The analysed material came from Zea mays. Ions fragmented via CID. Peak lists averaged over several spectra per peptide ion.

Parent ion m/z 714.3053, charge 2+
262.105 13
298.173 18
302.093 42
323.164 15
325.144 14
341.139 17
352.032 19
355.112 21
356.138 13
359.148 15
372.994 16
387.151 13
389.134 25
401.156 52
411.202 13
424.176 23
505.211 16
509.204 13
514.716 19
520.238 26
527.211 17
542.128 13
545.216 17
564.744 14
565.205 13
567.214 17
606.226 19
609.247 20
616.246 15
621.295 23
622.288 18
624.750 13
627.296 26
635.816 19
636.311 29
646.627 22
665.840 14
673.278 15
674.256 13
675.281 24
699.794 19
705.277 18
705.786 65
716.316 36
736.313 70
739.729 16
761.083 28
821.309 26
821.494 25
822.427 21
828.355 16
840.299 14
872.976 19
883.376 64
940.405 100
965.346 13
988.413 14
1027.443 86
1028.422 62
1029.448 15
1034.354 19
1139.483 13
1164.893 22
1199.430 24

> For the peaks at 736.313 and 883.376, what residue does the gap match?
The observed gap, 147.063, agrees with the residue mass of phenylalanine (F), 147.068.

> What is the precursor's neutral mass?
Taking the proton mass 1.00728 off the m/z and then multiplying by 2 gives 1426.596 Da.

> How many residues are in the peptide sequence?
It has 14 residues.

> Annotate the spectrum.
520.238 -> y5 | 621.295 -> y6 +T | 736.313 -> y7 +D | 883.376 -> y8 +F | 940.405 -> y9 +G | 1027.443 -> y10 +S | 302.093 -> b3 +GEN(deam) | 401.156 -> b4 +V | 545.216 -> b6 +SG | 965.346 -> b10 | 505.211 -> y10-H2O^2 | 527.211 -> b6-H2O | 674.256 -> b7-H2O | 675.281 -> b7-NH3 | 705.277 -> prec-H2O^2 | 705.786 -> prec-NH3^2 | 359.148 -> internal N(deam)VSG | 622.288 -> y6 13C

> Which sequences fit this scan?
GEN(deam)VSGFDTGNSSR, secure, 99%